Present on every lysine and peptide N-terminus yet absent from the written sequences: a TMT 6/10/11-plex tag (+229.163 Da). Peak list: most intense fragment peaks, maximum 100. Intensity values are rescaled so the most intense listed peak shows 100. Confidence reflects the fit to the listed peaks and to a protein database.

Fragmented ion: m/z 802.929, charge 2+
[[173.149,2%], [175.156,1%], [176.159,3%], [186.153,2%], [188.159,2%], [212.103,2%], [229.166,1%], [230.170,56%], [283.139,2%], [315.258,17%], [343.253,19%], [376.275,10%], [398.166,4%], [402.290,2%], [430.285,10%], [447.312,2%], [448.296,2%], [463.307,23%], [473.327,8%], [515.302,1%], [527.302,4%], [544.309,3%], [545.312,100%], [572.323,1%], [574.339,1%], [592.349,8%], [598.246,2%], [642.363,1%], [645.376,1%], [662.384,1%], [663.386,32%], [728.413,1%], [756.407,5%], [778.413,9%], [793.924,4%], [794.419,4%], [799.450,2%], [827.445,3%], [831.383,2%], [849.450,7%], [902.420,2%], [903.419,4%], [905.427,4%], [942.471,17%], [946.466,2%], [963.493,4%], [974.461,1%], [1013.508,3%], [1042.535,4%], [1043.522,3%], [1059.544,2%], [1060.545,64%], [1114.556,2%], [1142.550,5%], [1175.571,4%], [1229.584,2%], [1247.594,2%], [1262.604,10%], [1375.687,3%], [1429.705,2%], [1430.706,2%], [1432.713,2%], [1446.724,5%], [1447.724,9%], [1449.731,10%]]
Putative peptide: ISDPNADAESK (firm, 99%)
Mods: only the fixed ones; Chemical formula: C62[13C]8H115N15[15N]2O25; Calculated mass: 1603.8459 Da; Share of listed intensity explained: 85%; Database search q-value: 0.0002; Protein: GM16226p (Dmel\CG10343, Q9VJ60); Protein positions: 135-145; Species: Drosophila melanogaster; Observed mass: 1603.843 Da
Ions assigned: 376.275 [y1], 463.307 [y2], 592.349 [y3], 663.386 [y4], 778.413 [y5], 849.450 [y6], 963.493 [y7], 1060.545 [y8], 1175.571 [y9], 1262.604 [y10], 343.253 [b1], 430.285 [b2], 545.312 [b3], 642.363 [b4], 756.407 [b5], 827.445 [b6], 942.471 [b7], 1013.508 [b8], 1142.550 [b9], 1229.584 [b10], 574.339 [y3-H2O], 645.376 [y4-H2O], 946.466 [y7-NH3], 1042.535 [y8-H2O], 1043.522 [y8-NH3], 527.302 [b3-H2O], 315.258 [a1], 402.290 [a2], 728.413 [a5], 799.450 [a6], 1114.556 [a9], 793.924 [precursor-H2O++], 794.419 [precursor-NH3++], 212.103 [internal PN], 283.139 [internal PNA], 398.166 [internal DPNA], 598.246 [internal PNADAE], 230.170 [cleaved tag]

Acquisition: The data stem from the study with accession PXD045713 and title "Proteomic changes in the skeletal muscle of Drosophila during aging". Source organism: Drosophila melanogaster. Experimental condition: run type: fraction series; strain: w1118; material: thorax (skeletal muscle), male; mixed conditions: age 1 week and 8 weeks; fraction: 5. The digesting enzyme was trypsin. Note that the data were acquired on Orbitrap Fusion with HCD fragmentation.